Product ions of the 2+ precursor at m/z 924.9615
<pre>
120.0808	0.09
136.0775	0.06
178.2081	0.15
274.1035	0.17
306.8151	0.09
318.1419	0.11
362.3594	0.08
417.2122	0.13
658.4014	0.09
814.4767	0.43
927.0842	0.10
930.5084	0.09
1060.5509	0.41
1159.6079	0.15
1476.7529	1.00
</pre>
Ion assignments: imm. Y at 136.0775; b3 at 274.1035; internal VPGY at 417.2122; y8 at 814.4767; y10 at 1060.5509; y11 at 1159.6079; y14 at 1476.7529
Candidates, best first: {"SEGVPGYVMDGVVVVGER": "90%"}
Modified residues: none
Formula: C80H129N21O27S
Theoretical neutral mass: 1847.9087 Da
Matched intensity: 75%
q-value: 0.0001
Protein match: Multivesicular body subunit 12A (LOC113494603, A0A7E5VKJ1)
Location: 69-86
Protein's organism: Trichoplusia ni
Residues whose order the peaks leave open: S1-G3, P5-Y7, M9-D10, G11-R18

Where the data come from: The study covers Spodoptera frugiperda and Trichoplusia ni. Recorded for this sample: strain: High Five; material: cells; extract: tryptic peptides, high pH reversed-phase prefractionated; method: MaxQuant Andromeda peak list, HCD FTMS. Digestion of the proteins employed trypsin. The peak lists were processed by MaxQuant, which moves fragments of known charge to their 1+ m/z.